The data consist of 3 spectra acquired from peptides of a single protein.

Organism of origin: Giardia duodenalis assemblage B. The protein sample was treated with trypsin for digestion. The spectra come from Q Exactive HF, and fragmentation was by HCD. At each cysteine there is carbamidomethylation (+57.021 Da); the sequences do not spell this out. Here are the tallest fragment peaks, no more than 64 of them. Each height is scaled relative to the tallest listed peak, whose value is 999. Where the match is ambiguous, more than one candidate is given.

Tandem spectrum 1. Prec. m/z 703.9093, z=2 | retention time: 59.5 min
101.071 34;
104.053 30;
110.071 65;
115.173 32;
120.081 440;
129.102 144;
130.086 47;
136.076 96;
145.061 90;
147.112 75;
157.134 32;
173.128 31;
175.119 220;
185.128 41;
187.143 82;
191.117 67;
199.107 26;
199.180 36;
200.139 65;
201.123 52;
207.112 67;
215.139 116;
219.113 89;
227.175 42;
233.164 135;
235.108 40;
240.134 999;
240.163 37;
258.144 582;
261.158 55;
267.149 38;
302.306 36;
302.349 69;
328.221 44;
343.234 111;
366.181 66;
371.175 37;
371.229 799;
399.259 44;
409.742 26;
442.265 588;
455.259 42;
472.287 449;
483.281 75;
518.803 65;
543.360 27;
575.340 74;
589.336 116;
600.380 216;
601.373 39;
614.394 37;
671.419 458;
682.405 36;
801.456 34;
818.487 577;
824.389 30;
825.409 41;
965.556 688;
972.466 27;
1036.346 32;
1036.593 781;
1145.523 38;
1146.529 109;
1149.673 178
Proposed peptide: (carb)-TLLAFFAKPSLR, probability 0.90
Ions assigned: 240.134 b2-H2O, 371.229 b3, 1036.593 y9, 965.556 y8, 442.265 b4, 258.144 b2, 818.487 y7, 671.419 y6, 472.287 y4, 120.081 imm F, 175.119 y1, 600.380 y5, 1149.673 y10, 589.336 b5, 343.234 a3, 145.061 b1, 219.113 internal AF, 483.281 y8++, 575.340 y10++, 191.117 internal AF-CO, 366.181 internal AFF, 200.139 internal AK, 518.803 y9++, 201.123 internal SL, 227.175 internal LL, 455.259 y4-NH3, 185.128 internal LA, 199.180 internal LL-CO, 801.456 y7-NH3, 157.134 internal LA-CO, 173.128 internal SL-CO

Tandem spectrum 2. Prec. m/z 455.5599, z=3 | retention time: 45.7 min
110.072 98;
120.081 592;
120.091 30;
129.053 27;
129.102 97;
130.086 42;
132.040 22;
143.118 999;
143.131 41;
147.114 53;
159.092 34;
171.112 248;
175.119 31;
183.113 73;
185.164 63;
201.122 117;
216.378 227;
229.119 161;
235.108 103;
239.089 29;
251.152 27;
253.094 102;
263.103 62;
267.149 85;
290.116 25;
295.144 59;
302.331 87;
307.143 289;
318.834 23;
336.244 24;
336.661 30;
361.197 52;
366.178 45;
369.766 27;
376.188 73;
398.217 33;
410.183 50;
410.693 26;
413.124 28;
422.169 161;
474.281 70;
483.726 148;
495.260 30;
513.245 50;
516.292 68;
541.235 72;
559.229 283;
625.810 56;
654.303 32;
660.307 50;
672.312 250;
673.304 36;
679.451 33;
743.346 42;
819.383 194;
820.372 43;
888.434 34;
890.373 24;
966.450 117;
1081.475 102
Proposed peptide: AVLDFFLHDCK, probability 0.99
Ions assigned: 143.118 a2, 120.081 imm F, 307.143 y2, 559.229 y4, 672.312 y5, 171.112 b2, 819.383 y6, 229.119 internal LD, 422.169 y3, 483.726 y7++, 201.122 internal LD-CO, 966.450 y7, 235.108 internal DF-CO, 253.094 internal HD, 1081.475 y8, 110.072 imm H, 129.102 y1-H2O, 267.149 internal FF-CO, 376.188 internal LDF, 541.235 y8++, 263.103 internal DF, 295.144 internal FF, 147.114 y1, 513.245 internal FLHD, 366.178 internal LHD, 130.086 y1-NH3, 398.217 internal FLH, 654.303 y5-H2O, 336.661 y5++, 413.124 internal HDC, 251.152 internal LH, 290.116 y2-NH3

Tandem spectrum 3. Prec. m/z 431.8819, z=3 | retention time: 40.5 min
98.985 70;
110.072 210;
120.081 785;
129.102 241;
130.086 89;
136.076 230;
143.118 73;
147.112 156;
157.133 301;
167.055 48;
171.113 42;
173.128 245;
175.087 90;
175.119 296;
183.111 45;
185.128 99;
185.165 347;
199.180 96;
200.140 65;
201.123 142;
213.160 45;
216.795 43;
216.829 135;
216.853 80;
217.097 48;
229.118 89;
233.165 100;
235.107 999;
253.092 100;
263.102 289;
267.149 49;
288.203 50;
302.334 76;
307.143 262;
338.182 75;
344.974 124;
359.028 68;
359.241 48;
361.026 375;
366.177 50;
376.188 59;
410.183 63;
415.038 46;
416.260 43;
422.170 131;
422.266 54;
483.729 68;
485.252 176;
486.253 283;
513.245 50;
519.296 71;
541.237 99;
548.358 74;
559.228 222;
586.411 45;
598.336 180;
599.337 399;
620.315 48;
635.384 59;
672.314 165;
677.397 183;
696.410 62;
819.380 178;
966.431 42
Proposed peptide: VLDFFLHDCK, probability 0.99
Ions assigned: 120.081 imm F, 185.165 a2, 307.143 y2, 129.102 y1-H2O, 559.228 y4, 110.072 imm H, 819.380 y6, 672.314 y5, 147.112 y1, 422.170 y3, 541.237 y8++, 130.086 y1-NH3, 483.729 y7++, 376.188 internal LDF, 366.177 internal LHD, 513.245 internal FLHD, 213.160 b2

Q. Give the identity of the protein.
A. ornithine carbamoyltransferase (QR46_4600, A0A132NMX2).

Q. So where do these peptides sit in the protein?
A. TLLAFFAKPSLR (63-74), AVLDFFLHDCK (333-343), VLDFFLHDCK (334-343).

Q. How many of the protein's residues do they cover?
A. 23 of the 345 residues, or 7%.